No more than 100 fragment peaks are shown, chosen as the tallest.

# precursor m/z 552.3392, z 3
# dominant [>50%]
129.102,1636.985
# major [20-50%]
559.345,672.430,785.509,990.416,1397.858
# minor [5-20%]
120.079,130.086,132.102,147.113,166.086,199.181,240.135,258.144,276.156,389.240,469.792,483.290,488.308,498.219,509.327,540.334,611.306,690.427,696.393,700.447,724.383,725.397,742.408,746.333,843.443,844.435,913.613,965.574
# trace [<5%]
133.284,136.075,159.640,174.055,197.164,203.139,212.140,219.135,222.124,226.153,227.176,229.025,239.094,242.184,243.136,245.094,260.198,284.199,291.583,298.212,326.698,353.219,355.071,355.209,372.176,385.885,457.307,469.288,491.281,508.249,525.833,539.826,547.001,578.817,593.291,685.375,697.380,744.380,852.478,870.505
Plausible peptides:
1. EKEELLKLIAVLEK 0.99
PTMs: none; Chemical formula: C76H135N17O23; Precursor error: +2.5 ppm; Explained intensity: 55%; From protein: Tax1-binding protein 1 (TAX1BP1, Q86VP1); Organism: Homo sapiens; Neutral mass: 1653.996 Da; Residues the ladder does not order: E3-L6
Labelled peaks: 147.113 y1, 276.156 y2, 389.240 y3, 488.308 y4, 559.345 y5, 672.430 y6, 785.509 y7, 913.613 y8, 457.307 y8++, 1397.858 y12, 509.327 y13+++, 258.144 b2, 742.408 b6, 870.505 b7, 690.427 b12++, 129.102 y1-H2O, 130.086 y1-NH3, 240.135 b2-H2O, 498.219 b4-H2O, 611.306 b5-H2O, 724.383 b6-H2O, 852.478 b7-H2O, 965.574 b8-H2O, 483.290 b8-H2O++, 539.826 b9-H2O++, 199.181 internal LL-CO, 227.176 internal LL, 243.136 internal EL, 284.199 internal IAV, 298.212 internal LIA, 372.176 internal EEL

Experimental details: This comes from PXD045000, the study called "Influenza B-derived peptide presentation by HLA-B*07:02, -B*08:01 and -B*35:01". Taxon: Homo sapiens. Sample conditions: strain: C1R.B*07:02; material: B-lymphoblastoid cells; genotype: transfected with HLA-B*07:02; treatment: uninfected; extract: HLA class I peptides immunopurified with W6/32 antibody; fraction: pool 6. Undigested sample; no protease applied. Tandem mass spectra were obtained on Q Exactive.